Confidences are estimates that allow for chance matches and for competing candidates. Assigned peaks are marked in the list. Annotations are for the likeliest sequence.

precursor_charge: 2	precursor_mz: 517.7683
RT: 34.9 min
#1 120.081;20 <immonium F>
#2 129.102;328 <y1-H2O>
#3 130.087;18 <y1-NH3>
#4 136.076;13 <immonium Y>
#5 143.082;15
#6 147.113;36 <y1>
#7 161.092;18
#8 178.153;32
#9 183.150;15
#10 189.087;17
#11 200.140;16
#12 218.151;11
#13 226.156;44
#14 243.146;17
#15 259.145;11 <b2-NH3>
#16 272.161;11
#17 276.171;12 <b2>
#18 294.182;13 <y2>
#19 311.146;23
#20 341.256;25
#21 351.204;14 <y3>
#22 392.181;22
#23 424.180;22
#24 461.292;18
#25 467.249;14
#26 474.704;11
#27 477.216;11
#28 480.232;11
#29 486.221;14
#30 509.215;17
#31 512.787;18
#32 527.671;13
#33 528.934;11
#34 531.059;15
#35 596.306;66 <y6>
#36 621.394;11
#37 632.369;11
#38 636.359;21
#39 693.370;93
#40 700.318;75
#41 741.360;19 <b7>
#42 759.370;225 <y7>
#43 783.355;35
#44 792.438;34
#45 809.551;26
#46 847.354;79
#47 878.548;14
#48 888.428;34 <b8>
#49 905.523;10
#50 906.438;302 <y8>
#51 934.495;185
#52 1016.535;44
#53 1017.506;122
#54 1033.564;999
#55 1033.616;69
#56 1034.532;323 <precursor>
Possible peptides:
1. KFYSGTGFK: very strong, 99%
Modifications: none
Calculated monoisotopic mass: 1033.5233 Da
Error: -1.2 ppm
Bonds covered: 6 of 8
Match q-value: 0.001
Protein's organism: Homo sapiens
Order taken from the database: S4-T6
Further peaks fit a co-eluting peptide: KLVPQQLAH/2 at m/z 517.31, with b3 341.256, y6 693.370, y7 792.438, b8 878.548, y8 905.523

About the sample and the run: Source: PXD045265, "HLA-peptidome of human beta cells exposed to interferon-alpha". Material from Homo sapiens was analysed. Sample details: strain: ECN90 beta-cell line; material: pancreatic beta cells; treatment: interferon-alpha; fraction: odd HPLC fractions pool. The peptides under study were measured in the absence of a protease digestion step. The instrument was Q Exactive HF.